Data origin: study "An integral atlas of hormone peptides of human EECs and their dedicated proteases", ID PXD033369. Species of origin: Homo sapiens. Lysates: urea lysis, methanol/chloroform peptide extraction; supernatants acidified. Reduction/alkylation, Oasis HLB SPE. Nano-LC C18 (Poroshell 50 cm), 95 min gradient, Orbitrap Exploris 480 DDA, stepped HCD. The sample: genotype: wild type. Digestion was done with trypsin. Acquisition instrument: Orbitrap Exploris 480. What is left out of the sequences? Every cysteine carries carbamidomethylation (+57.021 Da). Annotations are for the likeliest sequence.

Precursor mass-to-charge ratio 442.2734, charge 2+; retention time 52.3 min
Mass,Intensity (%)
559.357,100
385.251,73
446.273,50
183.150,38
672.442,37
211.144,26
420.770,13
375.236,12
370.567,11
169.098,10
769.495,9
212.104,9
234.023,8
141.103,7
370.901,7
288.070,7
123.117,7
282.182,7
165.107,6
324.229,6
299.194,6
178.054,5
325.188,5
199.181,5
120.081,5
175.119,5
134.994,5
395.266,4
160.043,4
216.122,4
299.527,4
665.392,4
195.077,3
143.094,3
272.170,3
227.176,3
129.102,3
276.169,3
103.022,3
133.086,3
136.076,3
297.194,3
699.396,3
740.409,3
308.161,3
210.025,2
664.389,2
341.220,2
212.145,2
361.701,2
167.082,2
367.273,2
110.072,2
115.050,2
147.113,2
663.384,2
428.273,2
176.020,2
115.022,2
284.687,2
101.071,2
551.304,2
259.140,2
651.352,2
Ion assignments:
- 129.10: y1-H2O
- 147.11: y1
- 183.15: int. PL-CO
- 195.08: b2-NH3
- 199.18: int. LL-CO
- 211.14: int. PL
- 212.10: b2
- 212.15: int. PL+i
- 227.18: int. LL
- 297.19: a3
- 308.16: b3-NH3
- 324.23: int. PLL
- 325.19: b3
- 385.25: y6²⁺
- 446.27: y3
- 559.36: y4
- 672.44: y5
- 769.50: y6
Call: NPLLIWK
How sure: more likely than not, 65%
Could also be: other - less likely, 35%
Measured neutral mass: 882.532 Da